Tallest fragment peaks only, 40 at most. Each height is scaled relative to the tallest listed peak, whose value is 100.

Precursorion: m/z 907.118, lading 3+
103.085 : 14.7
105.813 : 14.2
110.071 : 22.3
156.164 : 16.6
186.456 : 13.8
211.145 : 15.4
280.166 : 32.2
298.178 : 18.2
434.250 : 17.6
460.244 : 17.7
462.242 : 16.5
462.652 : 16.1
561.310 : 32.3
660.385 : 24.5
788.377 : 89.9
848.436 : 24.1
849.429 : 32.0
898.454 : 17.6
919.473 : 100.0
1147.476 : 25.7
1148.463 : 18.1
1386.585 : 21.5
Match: (+26.02)-LGQHVVGMAPLSVGSLDDEPGGEAETK
Assignment confidence: very low
Neutral mass: 2718.332 Da
Ion assignments: 919.47: b9, 788.38: y8, 561.31: b5, 1147.48: y11, 660.39: b6, 848.44: b8, 110.07: imm. H, 1386.59: y14-H2O, 460.24: b9++, 434.25: a4, 462.24: b4, 211.15: int PL

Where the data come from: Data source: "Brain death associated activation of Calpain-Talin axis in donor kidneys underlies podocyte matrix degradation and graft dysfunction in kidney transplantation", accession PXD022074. Sample species: Homo sapiens. Experimental condition: run type: fraction series; material: kidney cortex biopsy, pooled; fraction: gel slice 17. The protease used was trypsin. Measurements were performed with Q Exactive HF as the instrument.